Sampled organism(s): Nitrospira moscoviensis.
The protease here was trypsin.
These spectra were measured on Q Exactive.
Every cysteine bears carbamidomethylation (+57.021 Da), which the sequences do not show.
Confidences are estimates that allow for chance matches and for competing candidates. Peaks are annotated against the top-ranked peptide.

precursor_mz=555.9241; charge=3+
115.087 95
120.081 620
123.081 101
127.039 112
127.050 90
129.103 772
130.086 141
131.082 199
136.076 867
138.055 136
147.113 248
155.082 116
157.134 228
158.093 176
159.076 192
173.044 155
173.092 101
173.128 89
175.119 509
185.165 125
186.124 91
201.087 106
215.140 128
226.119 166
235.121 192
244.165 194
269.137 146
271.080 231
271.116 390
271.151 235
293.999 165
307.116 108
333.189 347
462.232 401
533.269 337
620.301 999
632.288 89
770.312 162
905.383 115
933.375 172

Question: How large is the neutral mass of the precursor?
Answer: The value is 1664.750 Da, the product of (m/z − 1.00728) and 3.

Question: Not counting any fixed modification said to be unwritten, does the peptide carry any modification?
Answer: None.

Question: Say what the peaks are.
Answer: 175.119 [y1 +R] | 333.189 [y3 +AS] | 462.232 [y4 +E] | 533.269 [y5 +A] | 620.301 [y6 +S] | 770.312 [b7] | 933.375 [b8 +Y] | 158.093 [y1-NH3] | 905.383 [a8] | 131.082 [internal SA-CO] | 159.076 [internal SA] | 173.092 [internal AE-CO] | 201.087 [internal AE] | 235.121 [internal PH] | 120.081 [Imm-F] | 136.076 [Imm-Y]

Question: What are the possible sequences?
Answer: GDTPHFDYISAEASR
ID confidence: near certain

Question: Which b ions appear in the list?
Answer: b7 and b8.

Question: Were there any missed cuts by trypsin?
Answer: None were missed.

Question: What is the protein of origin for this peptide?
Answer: 6,7-dimethyl-8-ribityllumazine synthase (ribE, A0A0K2G9T0), residues 84 to 98.

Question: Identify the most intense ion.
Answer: At m/z 620.301 the ion is y6, which denotes the last 6 residues (SAEASR), charge 1+.